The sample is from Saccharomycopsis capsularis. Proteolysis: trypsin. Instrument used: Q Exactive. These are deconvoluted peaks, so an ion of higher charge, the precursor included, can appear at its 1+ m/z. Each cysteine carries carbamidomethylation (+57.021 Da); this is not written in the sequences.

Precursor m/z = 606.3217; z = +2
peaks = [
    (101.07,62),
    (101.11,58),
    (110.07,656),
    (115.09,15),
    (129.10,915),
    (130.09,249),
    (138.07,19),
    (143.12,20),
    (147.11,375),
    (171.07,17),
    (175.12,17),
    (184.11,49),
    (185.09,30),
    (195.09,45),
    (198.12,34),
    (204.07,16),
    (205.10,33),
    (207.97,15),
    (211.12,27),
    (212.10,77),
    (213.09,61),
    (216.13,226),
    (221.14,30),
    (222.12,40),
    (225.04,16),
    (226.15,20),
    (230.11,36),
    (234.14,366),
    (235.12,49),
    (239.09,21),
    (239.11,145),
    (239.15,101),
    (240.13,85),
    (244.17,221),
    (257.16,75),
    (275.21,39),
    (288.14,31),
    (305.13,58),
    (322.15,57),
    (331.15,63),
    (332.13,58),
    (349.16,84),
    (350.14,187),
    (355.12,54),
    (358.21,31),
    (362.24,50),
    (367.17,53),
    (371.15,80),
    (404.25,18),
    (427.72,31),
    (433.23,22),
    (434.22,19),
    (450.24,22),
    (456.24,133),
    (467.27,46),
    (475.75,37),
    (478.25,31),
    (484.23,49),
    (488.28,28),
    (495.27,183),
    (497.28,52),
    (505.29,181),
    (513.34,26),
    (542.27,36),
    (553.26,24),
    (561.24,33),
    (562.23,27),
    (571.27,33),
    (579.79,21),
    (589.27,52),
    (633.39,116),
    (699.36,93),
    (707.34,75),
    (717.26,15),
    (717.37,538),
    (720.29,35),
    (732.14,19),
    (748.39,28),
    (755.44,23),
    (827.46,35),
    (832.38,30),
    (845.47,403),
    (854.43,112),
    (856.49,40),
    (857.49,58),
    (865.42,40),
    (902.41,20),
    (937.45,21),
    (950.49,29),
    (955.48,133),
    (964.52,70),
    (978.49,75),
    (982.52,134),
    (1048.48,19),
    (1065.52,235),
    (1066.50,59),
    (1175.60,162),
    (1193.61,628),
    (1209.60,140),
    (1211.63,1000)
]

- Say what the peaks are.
  1211.63 = parent | 129.10 = y1-H2O | 110.07 = imm. H | 845.47 = y8 | 147.11 = y1 | 130.09 = y1-NH3 | 1065.52 = b10 | 350.14 = b3-NH3 | 982.52 = y9 | 633.39 = y6 | 349.16 = b3-H2O | 371.15 = int. PDTG | 212.10 = b2-H2O | 964.52 = y9-H2O | 101.07 = a1 | 213.09 = b2-NH3 | 332.13 = b6-NH3^2 | 101.11 = imm. K | 367.17 = b3 | 362.24 = y3 | 484.23 = int. PDTGI | 275.21 = y2 | 230.11 = b2 | 720.29 = b7-NH3 | 827.46 = y8-H2O | 571.27 = int. PDTGIS | 561.24 = b5-H2O | 832.38 = b8-H2O | 562.23 = b5-NH3

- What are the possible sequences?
  QTHPDTGISKK [0.99]

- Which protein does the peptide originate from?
  Histone H2B (DASC09_058670, A0AAV5QUR4, Saccharomycopsis crataegensis), residues 53 to 63; number of other genes with the same peptide: 1.